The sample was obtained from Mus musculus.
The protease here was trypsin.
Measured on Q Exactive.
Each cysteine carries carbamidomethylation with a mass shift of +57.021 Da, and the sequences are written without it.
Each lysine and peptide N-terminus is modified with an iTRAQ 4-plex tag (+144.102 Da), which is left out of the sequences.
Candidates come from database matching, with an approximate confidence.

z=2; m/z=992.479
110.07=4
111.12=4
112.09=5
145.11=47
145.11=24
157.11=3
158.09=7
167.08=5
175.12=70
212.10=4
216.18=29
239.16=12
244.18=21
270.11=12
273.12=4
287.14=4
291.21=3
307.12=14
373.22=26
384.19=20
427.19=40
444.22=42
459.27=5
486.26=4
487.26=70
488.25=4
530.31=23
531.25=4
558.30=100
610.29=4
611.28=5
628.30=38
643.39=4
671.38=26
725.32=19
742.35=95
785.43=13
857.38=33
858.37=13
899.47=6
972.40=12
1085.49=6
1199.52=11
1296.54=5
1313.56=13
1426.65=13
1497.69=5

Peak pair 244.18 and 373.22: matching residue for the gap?
Delta = 129.04; match: glutamate (E) (residue mass 129.04).

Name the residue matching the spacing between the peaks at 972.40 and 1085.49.
It works out to 113.09, which fits leucine or isoleucine (L/I) (residue mass 113.08).

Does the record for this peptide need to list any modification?
No, none to report.

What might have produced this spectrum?
* VENALNNLDDNPSPGDR 0.99

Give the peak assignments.
  558.30 b4
  742.35 y7
  487.26 b3
  175.12 y1
  145.11 whole tag
  444.22 y4
  427.19 y4-NH3
  628.30 y6
  857.38 y8
  216.18 a1
  373.22 b2
  671.38 b5
  530.31 a4
  244.18 b1
  725.32 y7-NH3
  1313.56 y12
  1426.65 y13
  785.43 b6
  972.40 y9
  270.11 internal PGD
  1199.52 y11
  158.09 y1-NH3
  1085.49 y10
  899.47 b7
  459.27 a3
  611.28 y6-NH3
  1296.54 y12-NH3
  112.09 imm(R-NH3)
  1497.69 y14
  531.25 y5
  610.29 y6-H2O
  643.39 a5
  273.12 y2-NH3
  212.10 internal NP
  157.11 y1-H2O

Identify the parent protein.
Protein Shroom2 (Shroom2, A2ALU4), residues 1377 to 1393.

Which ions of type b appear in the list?
b1, b2, b3, b4, b5, b6 and b7.